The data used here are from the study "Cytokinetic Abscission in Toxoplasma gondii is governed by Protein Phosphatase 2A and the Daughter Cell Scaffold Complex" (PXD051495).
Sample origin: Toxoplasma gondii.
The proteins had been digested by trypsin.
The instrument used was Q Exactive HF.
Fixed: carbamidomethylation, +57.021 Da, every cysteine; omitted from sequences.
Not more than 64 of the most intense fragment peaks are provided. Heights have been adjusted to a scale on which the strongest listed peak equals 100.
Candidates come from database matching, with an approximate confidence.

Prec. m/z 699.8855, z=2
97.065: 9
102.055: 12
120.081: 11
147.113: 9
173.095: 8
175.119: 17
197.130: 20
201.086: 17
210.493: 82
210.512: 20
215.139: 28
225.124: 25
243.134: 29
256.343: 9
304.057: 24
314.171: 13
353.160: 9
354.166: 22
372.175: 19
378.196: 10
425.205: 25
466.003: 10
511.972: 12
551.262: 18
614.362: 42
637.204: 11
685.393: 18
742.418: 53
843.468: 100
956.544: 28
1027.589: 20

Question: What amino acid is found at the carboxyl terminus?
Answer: It is arginine (R).

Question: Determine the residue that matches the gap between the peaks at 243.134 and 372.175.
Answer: Peak-to-peak difference 129.041; matches glutamate (E), residue mass 129.043.

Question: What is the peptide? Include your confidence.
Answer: EIEALTGAPAAVTR
ID confidence: 99%

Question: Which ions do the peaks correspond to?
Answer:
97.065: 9 ?
102.055: 12 a1
120.081: 11 ?
147.113: 9 ?
173.095: 8 ?
175.119: 17 y1
197.130: 20 ?
201.086: 17 int EA
210.493: 82 ?
210.512: 20 ?
215.139: 28 a2
225.124: 25 b2-H2O
243.134: 29 b2
256.343: 9 ?
304.057: 24 ?
314.171: 13 int IEA
353.160: 9 ?
354.166: 22 b3-H2O
372.175: 19 b3
378.196: 10 ?
425.205: 25 b4-H2O
466.003: 10 ?
511.972: 12 ?
551.262: 18 ?
614.362: 42 y6
637.204: 11 ?
685.393: 18 y7
742.418: 53 y8
843.468: 100 y9
956.544: 28 y10
1027.589: 20 y11

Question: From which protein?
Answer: Immune mapped protein 2 N-terminal domain-containing protein (TGME49_293470, A0A125YZ07), residues 41 to 54.

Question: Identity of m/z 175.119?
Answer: m/z 175.119 is assigned as y1, that is, the last residue (R), charge 1+.

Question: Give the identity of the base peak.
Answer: Peak m/z 843.468 -> y9: the last 9 residues (TGAPAAVTR), charge 1+.